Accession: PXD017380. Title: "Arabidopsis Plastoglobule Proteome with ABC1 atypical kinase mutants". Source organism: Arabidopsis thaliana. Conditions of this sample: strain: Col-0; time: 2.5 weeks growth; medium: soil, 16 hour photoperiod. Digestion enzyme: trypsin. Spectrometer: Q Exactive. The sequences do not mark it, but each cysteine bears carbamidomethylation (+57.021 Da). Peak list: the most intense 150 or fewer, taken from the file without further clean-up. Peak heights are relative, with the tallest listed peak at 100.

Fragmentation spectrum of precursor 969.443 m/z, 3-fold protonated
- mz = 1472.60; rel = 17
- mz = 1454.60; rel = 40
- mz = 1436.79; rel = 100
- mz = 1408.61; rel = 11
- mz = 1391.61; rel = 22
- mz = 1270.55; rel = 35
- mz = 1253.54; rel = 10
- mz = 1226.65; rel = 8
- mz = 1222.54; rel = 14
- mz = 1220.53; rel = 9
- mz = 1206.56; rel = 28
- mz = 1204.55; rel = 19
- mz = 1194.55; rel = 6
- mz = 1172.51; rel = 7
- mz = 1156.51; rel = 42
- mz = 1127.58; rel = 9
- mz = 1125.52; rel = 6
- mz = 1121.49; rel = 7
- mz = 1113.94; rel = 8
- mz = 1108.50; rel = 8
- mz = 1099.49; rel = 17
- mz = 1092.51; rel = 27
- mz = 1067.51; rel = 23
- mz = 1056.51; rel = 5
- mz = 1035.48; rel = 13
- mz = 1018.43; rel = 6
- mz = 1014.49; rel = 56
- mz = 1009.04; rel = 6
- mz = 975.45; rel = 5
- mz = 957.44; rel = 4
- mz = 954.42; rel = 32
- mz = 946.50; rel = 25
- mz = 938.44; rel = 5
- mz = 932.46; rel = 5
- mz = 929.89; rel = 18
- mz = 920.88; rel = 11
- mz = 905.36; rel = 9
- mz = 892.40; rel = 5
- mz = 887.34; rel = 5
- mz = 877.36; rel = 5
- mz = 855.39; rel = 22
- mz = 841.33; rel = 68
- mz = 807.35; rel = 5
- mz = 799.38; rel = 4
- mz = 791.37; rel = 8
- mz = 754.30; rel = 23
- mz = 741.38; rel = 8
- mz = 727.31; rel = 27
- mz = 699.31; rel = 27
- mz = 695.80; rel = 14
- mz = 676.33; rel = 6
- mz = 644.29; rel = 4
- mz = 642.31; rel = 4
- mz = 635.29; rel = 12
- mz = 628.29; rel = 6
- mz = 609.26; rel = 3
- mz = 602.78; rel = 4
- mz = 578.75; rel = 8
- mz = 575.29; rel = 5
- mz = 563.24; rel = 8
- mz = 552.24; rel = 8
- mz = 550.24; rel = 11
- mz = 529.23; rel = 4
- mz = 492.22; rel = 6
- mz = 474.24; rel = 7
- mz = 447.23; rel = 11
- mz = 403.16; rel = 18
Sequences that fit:
#1 TFNEALDTTQTVIW(+15.99)NGPM(+31.99)GVFEMEK - 0.55
#2 TFNEALDTTQTVIWNGPM(+31.99)GVFEM(+15.99)EK - 0.30
Positional isomers that this scan does not fully resolve.
Protein's organism: Arabidopsis thaliana | Observed mass: 2905.307 Da
Fragment matches, taking the likeliest candidate:
550.24  y9²⁺
563.24  b5
578.75  y10²⁺
676.33  b6
892.40  b8
957.44  y16²⁺
975.45  b9-H2O
1099.49  y9
1121.49  b10
1156.51  y10
1204.55  b11-H2O
1222.54  b11
1253.54  y11-NH3
1270.55  y11
1454.60  y12-H2O
1472.60  y12